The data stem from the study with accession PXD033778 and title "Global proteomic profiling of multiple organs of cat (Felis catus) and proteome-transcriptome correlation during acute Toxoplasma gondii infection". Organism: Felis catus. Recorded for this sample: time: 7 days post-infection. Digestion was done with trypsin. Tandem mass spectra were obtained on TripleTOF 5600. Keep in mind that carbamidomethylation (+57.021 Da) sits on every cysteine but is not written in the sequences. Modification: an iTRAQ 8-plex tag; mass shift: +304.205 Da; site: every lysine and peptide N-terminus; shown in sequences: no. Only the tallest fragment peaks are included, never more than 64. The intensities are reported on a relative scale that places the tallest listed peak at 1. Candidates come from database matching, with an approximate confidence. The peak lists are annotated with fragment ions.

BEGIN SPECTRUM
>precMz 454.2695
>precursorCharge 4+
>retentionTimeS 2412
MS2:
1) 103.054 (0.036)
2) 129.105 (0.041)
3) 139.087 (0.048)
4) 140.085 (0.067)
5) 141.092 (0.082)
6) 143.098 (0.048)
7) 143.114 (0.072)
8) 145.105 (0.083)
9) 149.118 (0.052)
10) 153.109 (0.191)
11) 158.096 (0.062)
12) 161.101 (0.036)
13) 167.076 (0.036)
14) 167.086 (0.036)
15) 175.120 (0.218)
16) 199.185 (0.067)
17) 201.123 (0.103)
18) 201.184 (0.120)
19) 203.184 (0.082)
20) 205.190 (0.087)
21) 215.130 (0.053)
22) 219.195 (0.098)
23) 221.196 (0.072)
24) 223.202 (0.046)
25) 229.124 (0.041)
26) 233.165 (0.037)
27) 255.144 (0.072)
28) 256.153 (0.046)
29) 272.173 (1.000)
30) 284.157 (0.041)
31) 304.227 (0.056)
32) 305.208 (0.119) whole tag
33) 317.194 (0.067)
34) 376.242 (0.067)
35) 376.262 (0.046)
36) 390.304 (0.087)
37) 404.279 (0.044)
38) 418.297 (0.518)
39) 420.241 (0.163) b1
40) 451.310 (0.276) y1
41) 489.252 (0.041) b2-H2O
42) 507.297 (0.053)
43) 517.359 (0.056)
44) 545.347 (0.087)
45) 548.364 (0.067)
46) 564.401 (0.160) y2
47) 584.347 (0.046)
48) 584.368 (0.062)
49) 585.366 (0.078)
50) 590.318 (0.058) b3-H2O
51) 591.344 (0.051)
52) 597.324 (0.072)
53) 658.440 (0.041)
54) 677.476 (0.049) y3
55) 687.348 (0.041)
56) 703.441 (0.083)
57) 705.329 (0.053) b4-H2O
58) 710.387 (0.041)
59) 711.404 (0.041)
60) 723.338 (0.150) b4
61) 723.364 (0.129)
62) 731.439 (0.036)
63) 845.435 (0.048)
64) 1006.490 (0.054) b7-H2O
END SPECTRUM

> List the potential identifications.
#1 DSTDITSILLK (near certain, 99%)

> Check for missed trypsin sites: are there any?
None present.

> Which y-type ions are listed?
y1, y2 and y3.